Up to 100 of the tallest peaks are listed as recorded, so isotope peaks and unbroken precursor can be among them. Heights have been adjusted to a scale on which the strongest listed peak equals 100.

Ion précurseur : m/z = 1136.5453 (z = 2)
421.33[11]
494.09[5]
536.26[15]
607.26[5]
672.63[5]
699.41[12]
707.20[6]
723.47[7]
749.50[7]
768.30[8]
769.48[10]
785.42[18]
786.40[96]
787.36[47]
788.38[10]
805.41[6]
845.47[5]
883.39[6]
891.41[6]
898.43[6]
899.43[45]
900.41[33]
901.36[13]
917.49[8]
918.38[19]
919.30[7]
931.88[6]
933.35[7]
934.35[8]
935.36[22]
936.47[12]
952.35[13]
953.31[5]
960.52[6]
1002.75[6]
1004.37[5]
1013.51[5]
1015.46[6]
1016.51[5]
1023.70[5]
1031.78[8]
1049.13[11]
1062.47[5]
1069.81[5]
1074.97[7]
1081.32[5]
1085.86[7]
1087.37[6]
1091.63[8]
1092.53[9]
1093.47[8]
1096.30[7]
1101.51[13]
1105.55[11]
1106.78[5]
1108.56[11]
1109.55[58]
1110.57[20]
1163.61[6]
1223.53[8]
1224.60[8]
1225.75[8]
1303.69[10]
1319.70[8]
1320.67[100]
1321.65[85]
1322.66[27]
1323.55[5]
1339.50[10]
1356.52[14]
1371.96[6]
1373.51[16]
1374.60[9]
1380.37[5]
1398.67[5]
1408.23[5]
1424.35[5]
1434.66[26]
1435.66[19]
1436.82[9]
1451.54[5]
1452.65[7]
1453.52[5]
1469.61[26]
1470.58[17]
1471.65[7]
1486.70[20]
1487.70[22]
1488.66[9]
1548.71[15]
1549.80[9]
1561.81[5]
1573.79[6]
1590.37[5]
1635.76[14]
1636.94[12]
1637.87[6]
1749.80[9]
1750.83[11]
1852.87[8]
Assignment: MYDLNSNNPNPIISYDGVNK(+4), very high, 99%
PTMs: a SILAC label on K20 | Molecular formula: C98H146[2H]4N26O34S | Calculated monoisotopic mass: 2271.0780 Da | Error: -0.8 ppm | Intensity explained: 66% | Bonds covered: 12 of 19 | Source protein: Target of rapamycin complex subunit LST8 (MLST8, Q9BVC4) | Taxon: Homo sapiens | Measured neutral mass: 2271.076 Da
What each peak is: y4 = 421.33, y5 = 536.26, y6 = 699.41, y7 = 786.40, y8 = 899.43, y10 = 1109.55, y11 = 1223.53, y12 = 1320.67, y13 = 1434.66, y14 = 1548.71, y15 = 1635.76, y16 = 1749.80, b8 = 952.35, b12 = 1373.51, b13 = 1486.70, b14 = 1573.79, y7-H2O = 768.30, y10-H2O = 1091.63, y10-NH3 = 1092.53, y12-NH3 = 1303.69, b6-NH3 = 707.20, b8-H2O = 934.35, b8-NH3 = 935.36, b12-NH3 = 1356.52, b13-NH3 = 1469.61, y7 M+1 = 787.36, y8 M+1 = 900.41, b8-NH3 M+1 = 936.47, b8 M+1 = 953.31, y10-NH3 M+1 = 1093.47, y10 M+1 = 1110.57, y12 M+1 = 1321.65, b12 M+1 = 1374.60, y13 M+1 = 1435.66, b13-NH3 M+1 = 1470.58, b13 M+1 = 1487.70, y14 M+1 = 1549.80, y15 M+1 = 1636.94, y16 M+1 = 1750.83

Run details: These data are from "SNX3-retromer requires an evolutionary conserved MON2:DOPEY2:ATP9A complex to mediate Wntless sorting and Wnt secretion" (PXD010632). The origin of the sample is Homo sapiens. The sample: strain: RPE-1; material: cell lysate; extract: GFP nanotrap immunoprecipitation; silac channels: GFP (light), GFP-SNX3 (medium), GFP-SNX12 (heavy). For digestion, trypsin was used. Measured on LTQ Orbitrap Velos (CID). Expect fragment mass errors of up to 0.5 m/z.